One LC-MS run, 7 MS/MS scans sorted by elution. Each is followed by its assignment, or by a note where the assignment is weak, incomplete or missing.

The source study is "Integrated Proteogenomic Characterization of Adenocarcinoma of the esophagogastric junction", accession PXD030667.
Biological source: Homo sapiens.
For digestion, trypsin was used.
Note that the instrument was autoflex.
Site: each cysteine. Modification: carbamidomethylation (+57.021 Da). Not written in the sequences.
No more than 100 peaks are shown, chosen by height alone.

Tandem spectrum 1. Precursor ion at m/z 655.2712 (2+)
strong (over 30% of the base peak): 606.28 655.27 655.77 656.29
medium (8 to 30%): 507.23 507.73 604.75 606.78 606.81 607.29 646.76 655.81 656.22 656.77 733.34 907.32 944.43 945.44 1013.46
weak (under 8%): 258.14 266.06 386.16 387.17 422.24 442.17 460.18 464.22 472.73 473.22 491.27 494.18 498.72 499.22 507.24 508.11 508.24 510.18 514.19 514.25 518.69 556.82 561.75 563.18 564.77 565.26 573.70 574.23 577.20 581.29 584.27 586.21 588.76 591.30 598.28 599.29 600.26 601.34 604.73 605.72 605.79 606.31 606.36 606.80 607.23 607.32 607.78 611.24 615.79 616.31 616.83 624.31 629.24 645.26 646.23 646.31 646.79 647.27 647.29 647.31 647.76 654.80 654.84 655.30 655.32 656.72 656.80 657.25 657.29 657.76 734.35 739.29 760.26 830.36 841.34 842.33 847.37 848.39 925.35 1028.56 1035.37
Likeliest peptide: TPS[Phospho]PNSNEQQK - 95%
Formula: C49H81N16O24P
Peak assignments:
646.31 → y5
733.34 → y6
944.43 → y8
472.73 → y8 2+
604.75 → y10 2+
577.20 → b5
907.32 → b8
1035.37 → b9
258.14 → y2-NH3
514.25 → y4-H2O
830.36 → y7-NH3
464.22 → y8-NH3 2+
1013.46 → y9-H3PO4
507.23 → y9-H3PO4 2+
646.23 → b6-H2O
760.26 → b7-H2O
606.28 → p-H3PO4 2+
646.76 → p-NH3 2+
655.27 → p 2+
386.16 → int. EQQ
563.18 → int. PS[Phospho]PNS
507.73 → y9-H3PO4 2+ M+1
508.24 → y9-H3PO4 2+ M+2
606.78 → p-H3PO4 2+ M+1
655.77 → p 2+ M+1
734.35 → y6 M+1
945.44 → y8 M+1

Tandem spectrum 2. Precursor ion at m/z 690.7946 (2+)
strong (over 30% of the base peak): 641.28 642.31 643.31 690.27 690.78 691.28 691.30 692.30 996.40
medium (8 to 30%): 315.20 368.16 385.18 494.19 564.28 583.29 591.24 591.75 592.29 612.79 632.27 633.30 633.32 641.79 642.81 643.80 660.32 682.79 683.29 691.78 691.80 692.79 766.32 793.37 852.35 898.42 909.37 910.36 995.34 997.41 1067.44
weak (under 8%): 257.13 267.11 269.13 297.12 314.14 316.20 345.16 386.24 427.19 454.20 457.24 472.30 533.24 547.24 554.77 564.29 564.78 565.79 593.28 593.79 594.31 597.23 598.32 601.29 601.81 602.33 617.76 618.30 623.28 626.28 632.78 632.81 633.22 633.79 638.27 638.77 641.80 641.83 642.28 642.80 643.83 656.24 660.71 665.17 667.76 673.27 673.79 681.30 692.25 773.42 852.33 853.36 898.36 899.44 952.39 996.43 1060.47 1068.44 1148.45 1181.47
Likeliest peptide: GAANASGSS[Phospho]PDAPAK - 75%; GAANASGS[Phospho]SPDAPAK - 25%
The site of the modification is ambiguous.
Peak assignments (top candidate):
315.20 → y3
386.24 → y4
598.32 → y6
852.35 → y8
909.37 → y9
996.40 → y10
1067.44 → y11
1181.47 → y12
591.24 → y12 2+
385.18 → b5
995.34 → b11
898.42 → y10-H3PO4
617.76 → y13-H2O 2+
297.12 → b4-NH3
368.16 → b5-NH3
454.20 → b6-H2O
641.80 → p-H3PO4 2+
257.13 → int. AAN
316.20 → y3 M+1
591.75 → y12 2+ M+1
853.36 → y8 M+1
910.36 → y9 M+1
997.41 → y10 M+1
1068.44 → y11 M+1

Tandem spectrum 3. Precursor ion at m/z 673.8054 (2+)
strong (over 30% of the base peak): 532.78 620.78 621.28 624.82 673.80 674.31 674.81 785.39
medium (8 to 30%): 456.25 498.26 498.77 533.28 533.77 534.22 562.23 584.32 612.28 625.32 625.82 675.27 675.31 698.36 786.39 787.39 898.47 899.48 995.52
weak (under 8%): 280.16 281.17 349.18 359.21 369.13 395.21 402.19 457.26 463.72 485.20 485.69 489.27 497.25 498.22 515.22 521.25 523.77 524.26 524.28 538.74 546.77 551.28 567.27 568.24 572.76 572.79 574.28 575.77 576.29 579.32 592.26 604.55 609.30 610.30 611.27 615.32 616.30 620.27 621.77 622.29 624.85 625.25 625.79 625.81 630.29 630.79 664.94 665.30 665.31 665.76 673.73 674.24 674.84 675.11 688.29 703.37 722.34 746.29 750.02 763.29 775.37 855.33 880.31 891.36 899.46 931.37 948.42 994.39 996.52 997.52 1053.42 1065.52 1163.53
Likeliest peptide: SPS[Phospho]PISNQPSPR - 98%
Formula: C53H88N17O22P
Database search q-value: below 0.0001
Peak assignments:
359.21 → y3
456.25 → y4
584.32 → y5
698.36 → y6
785.39 → y7
898.47 → y8
995.52 → y9
498.26 → y9 2+
630.29 → y11 2+
562.23 → b5
763.29 → b7
891.36 → b8
489.27 → y9-H2O 2+
532.78 → y10-H3PO4 2+
572.76 → y10-H2O 2+
621.28 → y11-H2O 2+
551.28 → b6-H3PO4
665.31 → b7-H3PO4
624.82 → p-H3PO4 2+
665.30 → p-NH3 2+
673.80 → p 2+
457.26 → y4 M+1
498.77 → y9 2+ M+1
533.28 → y10-H3PO4 2+ M+1
625.32 → p-H3PO4 2+ M+1
625.82 → p-H3PO4 2+ M+2
630.79 → y11 2+ M+1
674.31 → p 2+ M+1
674.81 → p 2+ M+2
786.39 → y7 M+1
787.39 → y7 M+2
899.48 → y8 M+1
996.52 → y9 M+1
997.52 → y9 M+2

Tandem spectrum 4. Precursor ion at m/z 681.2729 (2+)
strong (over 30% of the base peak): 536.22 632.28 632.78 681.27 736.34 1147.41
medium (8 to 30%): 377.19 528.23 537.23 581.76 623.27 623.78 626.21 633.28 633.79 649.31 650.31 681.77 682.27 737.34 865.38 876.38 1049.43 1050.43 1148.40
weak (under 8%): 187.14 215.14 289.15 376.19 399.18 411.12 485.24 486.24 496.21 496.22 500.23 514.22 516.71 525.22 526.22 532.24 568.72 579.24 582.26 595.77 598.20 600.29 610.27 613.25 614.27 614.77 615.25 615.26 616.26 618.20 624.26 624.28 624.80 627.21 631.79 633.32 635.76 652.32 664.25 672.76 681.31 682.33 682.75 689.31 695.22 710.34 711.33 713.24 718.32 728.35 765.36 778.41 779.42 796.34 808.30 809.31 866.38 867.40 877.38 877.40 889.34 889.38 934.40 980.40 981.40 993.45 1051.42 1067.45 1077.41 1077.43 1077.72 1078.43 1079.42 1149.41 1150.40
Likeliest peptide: TLS[Phospho]DESICSNR - 99%
Formula: C49H85N16O25PS
Peak assignments:
376.19 → y3
536.22 → y4
649.31 → y5
736.34 → y6
865.38 → y7
980.40 → y8
1147.41 → y9
215.14 → b2
626.21 → b5
713.24 → b6
1049.43 → y9-H3PO4
525.22 → y9-H3PO4 2+
581.76 → y10-H3PO4 2+
399.18 → b4-H3PO4
528.23 → b5-H3PO4
615.26 → b6-H3PO4
695.22 → b6-H2O
728.35 → b7-H3PO4
187.14 → a2
632.28 → p-H3PO4 2+
672.76 → p-NH3 2+
681.27 → p 2+
537.23 → y4 M+1
627.21 → b5 M+1
632.78 → p-H3PO4 2+ M+1
633.28 → p-H3PO4 2+ M+2
633.79 → p-H3PO4 2+ M+3
650.31 → y5 M+1
681.77 → p 2+ M+1
682.27 → p 2+ M+2
737.34 → y6 M+1
866.38 → y7 M+1
981.40 → y8 M+1
1050.43 → y9-H3PO4 M+1
1051.42 → y9-H3PO4 M+2
1148.40 → y9 M+1
1149.41 → y9 M+2

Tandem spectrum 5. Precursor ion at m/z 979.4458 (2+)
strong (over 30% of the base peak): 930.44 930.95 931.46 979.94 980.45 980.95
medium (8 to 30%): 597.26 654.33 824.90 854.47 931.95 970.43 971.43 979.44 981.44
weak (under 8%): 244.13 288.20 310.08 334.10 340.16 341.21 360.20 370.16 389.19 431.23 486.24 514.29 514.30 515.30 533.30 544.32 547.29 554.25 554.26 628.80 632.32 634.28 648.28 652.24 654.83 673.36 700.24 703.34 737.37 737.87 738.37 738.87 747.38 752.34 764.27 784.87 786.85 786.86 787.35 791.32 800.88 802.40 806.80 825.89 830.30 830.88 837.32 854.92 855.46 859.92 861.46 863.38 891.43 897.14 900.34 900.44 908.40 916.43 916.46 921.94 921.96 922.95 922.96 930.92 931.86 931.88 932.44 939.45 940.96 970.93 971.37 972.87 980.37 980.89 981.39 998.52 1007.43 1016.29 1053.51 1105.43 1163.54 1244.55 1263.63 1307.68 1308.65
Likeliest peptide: AAS[Phospho]AGQEPLHNEELAGAGR - 99%
Formula: C77H125N26O32P
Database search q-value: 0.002
Peak assignments:
360.20 → y4
431.23 → y5
544.32 → y6
673.36 → y7
802.40 → y8
916.46 → y9
1053.51 → y10
1263.63 → y12
632.32 → y12 2+
824.90 → y16 2+
908.40 → y17 2+
310.08 → b3
340.16 → b5-H3PO4
597.26 → b7-H3PO4
791.32 → b15-NH3 2+
930.44 → p-H3PO4 2+
970.43 → p-H2O 2+
979.44 → p 2+

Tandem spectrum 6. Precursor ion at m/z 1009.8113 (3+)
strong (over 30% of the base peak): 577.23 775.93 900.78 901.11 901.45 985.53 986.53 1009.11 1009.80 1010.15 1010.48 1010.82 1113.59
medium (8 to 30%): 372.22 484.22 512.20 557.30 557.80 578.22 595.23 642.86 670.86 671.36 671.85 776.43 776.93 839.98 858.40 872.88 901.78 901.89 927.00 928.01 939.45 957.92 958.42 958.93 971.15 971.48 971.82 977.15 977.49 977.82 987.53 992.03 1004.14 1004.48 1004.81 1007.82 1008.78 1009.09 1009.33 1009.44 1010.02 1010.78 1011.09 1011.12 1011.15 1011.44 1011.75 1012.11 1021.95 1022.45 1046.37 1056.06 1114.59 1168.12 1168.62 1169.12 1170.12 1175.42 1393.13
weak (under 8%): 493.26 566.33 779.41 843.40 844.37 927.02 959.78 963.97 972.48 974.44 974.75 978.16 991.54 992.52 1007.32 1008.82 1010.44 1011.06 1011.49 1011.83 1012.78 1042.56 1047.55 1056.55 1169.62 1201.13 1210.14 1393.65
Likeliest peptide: [Gln->pyro-Glu]-QTDPST[Phospho]PQQESSKPLGGIQPSSQTIQPK - 65%; [Gln->pyro-Glu]-QTDPS[Phospho]TPQQESSKPLGGIQPSSQTIQPK - 30%
The site of the modification is ambiguous.
Peak assignments (top candidate):
372.22 → y3
985.53 → y9
493.26 → y9 2+
1113.59 → y10
557.30 → y10 2+
670.86 → y13 2+
775.93 → y15 2+
839.98 → y16 2+
927.00 → y18 2+
991.54 → y19 2+
1168.12 → y22 2+
900.78 → y25 3+
512.20 → b5
1046.37 → b9
1175.42 → b10
844.37 → b15 2+
872.88 → b16 2+
957.92 → b18 2+
1021.95 → b19 2+
595.23 → b6-H3PO4
977.15 → p-H3PO4 3+
1004.14 → p-NH3 3+
566.33 → int. PLGGIQ
671.36 → y13 2+ M+1
671.85 → y13 2+ M+2
776.43 → y15 2+ M+1
776.93 → y15 2+ M+2
901.11 → y25 3+ M+1
901.45 → y25 3+ M+2
901.78 → y25 3+ M+3
958.42 → b18 2+ M+1
958.93 → b18 2+ M+2
977.49 → p-H3PO4 3+ M+1
977.82 → p-H3PO4 3+ M+2
978.16 → p-H3PO4 3+ M+3
986.53 → y9 M+1
987.53 → y9 M+2
1004.48 → p-NH3 3+ M+1
1004.81 → p-NH3 3+ M+2
1022.45 → b19 2+ M+1
1114.59 → y10 M+1
1168.62 → y22 2+ M+1
1169.12 → y22 2+ M+2
1169.62 → y22 2+ M+3

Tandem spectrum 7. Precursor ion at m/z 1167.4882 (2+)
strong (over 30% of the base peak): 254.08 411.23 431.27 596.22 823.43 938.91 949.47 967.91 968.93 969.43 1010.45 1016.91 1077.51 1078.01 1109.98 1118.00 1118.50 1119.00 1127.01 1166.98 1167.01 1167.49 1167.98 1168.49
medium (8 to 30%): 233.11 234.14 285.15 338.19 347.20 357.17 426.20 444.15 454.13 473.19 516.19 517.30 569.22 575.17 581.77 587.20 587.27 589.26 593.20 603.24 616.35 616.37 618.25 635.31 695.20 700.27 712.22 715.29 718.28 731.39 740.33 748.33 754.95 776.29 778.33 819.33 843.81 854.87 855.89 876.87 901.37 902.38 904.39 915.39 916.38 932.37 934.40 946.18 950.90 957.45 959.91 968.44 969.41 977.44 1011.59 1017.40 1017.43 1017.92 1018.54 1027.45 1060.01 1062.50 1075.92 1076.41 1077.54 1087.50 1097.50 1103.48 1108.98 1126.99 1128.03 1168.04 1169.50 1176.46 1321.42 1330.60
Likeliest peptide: S[Phospho]NSLDDSTEEVQSMDVSPVSK - 85%
Formula: C90H149N24O44PS
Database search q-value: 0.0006
Peak assignments:
517.30 → y5
616.37 → y6
731.39 → y7
949.47 → y9
712.22 → b6
695.20 → b6-NH3
1167.49 → p 2+
1167.98 → p 2+ M+1
1168.49 → p 2+ M+2